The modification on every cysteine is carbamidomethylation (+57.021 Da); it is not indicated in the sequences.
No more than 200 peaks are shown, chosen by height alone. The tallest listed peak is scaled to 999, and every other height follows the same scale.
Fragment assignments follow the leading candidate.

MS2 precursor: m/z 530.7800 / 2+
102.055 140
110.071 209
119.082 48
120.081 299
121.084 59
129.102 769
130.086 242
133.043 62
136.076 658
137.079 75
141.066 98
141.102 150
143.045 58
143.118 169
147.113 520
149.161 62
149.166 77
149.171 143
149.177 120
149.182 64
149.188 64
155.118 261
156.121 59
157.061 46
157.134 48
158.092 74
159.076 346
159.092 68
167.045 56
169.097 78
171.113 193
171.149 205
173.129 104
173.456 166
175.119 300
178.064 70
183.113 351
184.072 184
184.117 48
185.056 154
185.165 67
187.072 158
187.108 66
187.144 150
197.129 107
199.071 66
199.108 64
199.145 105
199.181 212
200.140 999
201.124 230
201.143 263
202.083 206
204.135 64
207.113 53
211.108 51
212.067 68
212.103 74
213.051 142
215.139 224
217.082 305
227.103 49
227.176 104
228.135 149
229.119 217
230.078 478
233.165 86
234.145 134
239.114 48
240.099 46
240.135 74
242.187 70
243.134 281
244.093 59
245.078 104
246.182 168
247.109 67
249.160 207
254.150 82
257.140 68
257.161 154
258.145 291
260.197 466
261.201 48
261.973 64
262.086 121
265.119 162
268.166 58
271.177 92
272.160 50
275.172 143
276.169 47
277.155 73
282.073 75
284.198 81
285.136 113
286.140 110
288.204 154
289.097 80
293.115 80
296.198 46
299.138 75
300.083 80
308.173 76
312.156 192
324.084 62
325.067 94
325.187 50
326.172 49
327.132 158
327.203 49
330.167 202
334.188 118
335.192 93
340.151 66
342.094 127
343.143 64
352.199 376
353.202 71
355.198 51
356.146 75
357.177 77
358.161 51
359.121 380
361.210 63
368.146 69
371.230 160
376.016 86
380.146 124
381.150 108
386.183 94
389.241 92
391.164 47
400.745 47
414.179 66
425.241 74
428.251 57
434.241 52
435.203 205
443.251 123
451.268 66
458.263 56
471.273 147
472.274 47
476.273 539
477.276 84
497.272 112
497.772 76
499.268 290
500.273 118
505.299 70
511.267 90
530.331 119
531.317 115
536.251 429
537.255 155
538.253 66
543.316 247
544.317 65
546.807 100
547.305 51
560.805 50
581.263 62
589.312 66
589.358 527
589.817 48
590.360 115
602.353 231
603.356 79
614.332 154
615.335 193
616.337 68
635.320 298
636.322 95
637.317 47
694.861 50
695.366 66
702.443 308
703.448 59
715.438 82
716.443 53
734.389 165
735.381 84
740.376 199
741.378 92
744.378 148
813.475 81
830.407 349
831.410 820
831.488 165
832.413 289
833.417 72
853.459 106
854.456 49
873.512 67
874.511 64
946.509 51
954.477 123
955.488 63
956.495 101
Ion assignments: 147.11 (y1), 260.20 (y2), 389.24 (y3), 476.27 (y4), 589.36 (y5), 702.44 (y6), 831.49 (y7), 946.51 (y8), 230.08 (b2), 359.12 (b3), 129.10 (y1-18), 130.09 (y1-17), 242.19 (y2-18), 371.23 (y3-18), 458.26 (y4-18), 813.48 (y7-18), 212.07 (b2-18), 213.05 (b2-17), 342.09 (b3-17), 202.08 (a2), 312.16 (internal ISE-18), 330.17 (internal ISE), 340.15 (internal DEI-18), 358.16 (internal DEI), 443.25 (internal EIIS), 102.06 (imm(E)), 261.20 (y2+i), 477.28 (y4+i), 590.36 (y5+i), 703.45 (y6+i)
Candidate: NDEIISELK
Confidence: confident
Modified residues: none; Chemical formula: C45H77N11O18; Calculated mass: 1059.5448 Da; Precursor error: +0.6 ppm; Share of listed intensity explained: 23%; Cleavages seen: 8 of 8; Measured neutral mass: 1059.545 Da; Termini: one end was not made by the enzyme; Order not shown by the fragments: none

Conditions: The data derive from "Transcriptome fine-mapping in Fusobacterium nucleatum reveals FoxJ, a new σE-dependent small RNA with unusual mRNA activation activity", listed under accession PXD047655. The sample is from Fusobacterium nucleatum subsp. nucleatum ATCC 23726. Experimental condition: strain: ATCC 23726; material: cells; genome: NZ_CP028109.1. The protease here was trypsin. Instrument = Orbitrap Fusion; fragmentation = HCD.